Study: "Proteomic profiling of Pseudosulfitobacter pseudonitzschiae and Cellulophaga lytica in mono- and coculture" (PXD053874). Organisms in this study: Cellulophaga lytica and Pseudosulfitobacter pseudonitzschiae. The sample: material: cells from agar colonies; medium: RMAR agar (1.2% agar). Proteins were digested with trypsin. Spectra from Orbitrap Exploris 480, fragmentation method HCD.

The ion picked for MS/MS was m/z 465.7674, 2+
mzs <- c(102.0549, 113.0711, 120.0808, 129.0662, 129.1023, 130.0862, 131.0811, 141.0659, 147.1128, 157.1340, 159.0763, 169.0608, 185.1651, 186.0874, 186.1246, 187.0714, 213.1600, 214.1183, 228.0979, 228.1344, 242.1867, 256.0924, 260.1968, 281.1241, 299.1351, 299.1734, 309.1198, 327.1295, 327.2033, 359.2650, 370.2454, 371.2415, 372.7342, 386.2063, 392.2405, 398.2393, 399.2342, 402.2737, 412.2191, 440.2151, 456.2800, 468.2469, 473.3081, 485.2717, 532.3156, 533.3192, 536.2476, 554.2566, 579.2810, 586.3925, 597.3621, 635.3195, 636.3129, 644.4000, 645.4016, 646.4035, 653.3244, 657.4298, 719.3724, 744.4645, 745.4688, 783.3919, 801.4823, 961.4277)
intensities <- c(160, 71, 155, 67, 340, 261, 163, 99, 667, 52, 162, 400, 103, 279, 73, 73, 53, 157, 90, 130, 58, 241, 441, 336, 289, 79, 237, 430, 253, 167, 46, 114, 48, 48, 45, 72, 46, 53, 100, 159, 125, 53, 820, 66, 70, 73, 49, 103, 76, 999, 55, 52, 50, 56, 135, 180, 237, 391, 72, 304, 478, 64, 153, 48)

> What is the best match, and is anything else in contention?
EGSALNVIK
Conf.: near certain

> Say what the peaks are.
147.1128: y1, 260.1968: y2, 359.2650: y3, 473.3081: y4, 586.3925: y5, 657.4298: y6, 744.4645: y7, 372.7342: y7^2+, 801.4823: y8, 187.0714: b2, 129.1023: y1-H2O, 130.0862: y1-NH3, 242.1867: y2-H2O, 456.2800: y4-NH3, 392.2405: y8-H2O^2+, 169.0608: b2-H2O, 256.0924: b3-H2O, 327.1295: b4-H2O, 440.2151: b5-H2O, 554.2566: b6-H2O, 653.3244: b7-H2O, 102.0549: a1, 159.0763: a2, 185.1651: VI-CO internal, 186.1246: NV-CO internal, 213.1600: VI internal, 214.1183: NV internal, 228.1344: LN internal, 299.1734: ALN internal, 327.2033: LNV internal, 386.2063: SALN internal, 398.2393: ALNV internal

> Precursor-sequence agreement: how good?
The calculated value is m/z 465.7664, and the resulting error is +2.2 ppm.

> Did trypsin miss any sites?
Zero missed sites.

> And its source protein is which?
Aconitate hydratase A (Celly_0466, F0R9H9, Cellulophaga lytica), residues 742 to 750.

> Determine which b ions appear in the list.
b2.